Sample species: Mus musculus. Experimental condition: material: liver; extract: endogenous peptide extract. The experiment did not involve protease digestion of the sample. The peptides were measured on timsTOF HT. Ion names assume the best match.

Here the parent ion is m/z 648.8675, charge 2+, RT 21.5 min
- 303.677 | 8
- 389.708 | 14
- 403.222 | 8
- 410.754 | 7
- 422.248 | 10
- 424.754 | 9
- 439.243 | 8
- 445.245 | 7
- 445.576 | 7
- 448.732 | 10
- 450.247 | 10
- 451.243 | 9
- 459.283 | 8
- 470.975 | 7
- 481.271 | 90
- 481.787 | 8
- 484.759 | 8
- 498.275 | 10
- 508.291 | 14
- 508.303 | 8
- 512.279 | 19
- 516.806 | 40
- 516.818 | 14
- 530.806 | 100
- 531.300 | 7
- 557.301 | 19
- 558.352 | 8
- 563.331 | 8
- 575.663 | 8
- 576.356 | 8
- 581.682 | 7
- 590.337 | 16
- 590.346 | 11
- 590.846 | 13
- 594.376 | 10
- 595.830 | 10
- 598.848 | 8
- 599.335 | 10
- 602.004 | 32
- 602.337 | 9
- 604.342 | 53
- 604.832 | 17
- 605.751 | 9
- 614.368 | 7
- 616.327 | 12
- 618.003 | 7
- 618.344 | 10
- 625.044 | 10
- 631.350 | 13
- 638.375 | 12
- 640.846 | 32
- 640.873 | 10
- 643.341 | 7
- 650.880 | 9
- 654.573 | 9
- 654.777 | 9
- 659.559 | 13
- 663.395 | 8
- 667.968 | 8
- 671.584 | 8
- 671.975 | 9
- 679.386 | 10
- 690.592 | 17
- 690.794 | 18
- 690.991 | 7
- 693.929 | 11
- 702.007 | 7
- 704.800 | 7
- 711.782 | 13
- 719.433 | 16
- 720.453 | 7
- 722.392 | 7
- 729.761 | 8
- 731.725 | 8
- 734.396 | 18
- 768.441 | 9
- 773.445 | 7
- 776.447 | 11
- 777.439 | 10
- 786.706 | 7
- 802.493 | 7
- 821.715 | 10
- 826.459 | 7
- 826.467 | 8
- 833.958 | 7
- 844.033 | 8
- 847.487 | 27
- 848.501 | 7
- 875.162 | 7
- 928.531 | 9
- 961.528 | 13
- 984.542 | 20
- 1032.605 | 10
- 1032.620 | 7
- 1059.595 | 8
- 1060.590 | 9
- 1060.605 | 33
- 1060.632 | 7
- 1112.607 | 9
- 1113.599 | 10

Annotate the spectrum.
734.396  y6
984.542  y8
1112.607  y10
450.247  b5
563.331  b6
719.433  b7
847.487  b8
961.528  b9
481.271  b9++
1060.605  b10
530.806  b10++
604.342  b11++
604.832  y11-NH3++
595.830  b11-NH3++
1032.605  a10

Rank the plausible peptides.
ALGAHLRQNVFA 99%